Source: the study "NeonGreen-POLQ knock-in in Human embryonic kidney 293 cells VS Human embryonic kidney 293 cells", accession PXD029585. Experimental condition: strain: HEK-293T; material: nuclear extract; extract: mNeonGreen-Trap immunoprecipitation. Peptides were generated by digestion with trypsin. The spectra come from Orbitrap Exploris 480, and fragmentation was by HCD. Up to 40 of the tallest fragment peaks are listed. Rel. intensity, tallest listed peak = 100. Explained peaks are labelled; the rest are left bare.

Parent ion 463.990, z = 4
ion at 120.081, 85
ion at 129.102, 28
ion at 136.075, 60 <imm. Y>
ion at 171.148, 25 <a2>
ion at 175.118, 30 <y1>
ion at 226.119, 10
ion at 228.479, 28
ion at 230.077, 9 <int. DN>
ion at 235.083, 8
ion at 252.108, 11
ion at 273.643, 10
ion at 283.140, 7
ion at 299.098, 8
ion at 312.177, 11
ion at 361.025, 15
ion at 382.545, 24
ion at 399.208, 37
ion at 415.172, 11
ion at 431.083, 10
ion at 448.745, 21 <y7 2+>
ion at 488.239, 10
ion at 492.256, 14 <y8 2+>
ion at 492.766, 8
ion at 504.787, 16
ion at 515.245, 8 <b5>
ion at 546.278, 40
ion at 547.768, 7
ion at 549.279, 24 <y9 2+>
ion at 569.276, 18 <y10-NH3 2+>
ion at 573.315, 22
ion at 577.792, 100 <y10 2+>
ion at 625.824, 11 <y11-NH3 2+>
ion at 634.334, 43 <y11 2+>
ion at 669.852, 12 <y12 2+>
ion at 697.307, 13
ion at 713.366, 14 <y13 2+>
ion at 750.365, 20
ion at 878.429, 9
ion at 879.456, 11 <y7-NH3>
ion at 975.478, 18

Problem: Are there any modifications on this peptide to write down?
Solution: No reportable modification.

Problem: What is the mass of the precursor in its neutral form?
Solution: 1851.931 Da, found by subtracting 1.00728 from the m/z and multiplying the difference by 4.

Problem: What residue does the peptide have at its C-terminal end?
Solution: R, that is, arginine.

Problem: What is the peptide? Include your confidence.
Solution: VVDNSALGNSPYHRAPR - 99%
Probably mixed in: YNHPQGFFSHR (3+, m/z 463.89): y2 (312.177) | y3 (399.208) | b3 (415.172) | y4 (546.278) | b6 (697.307) | y6 (750.365) | y8 (975.478)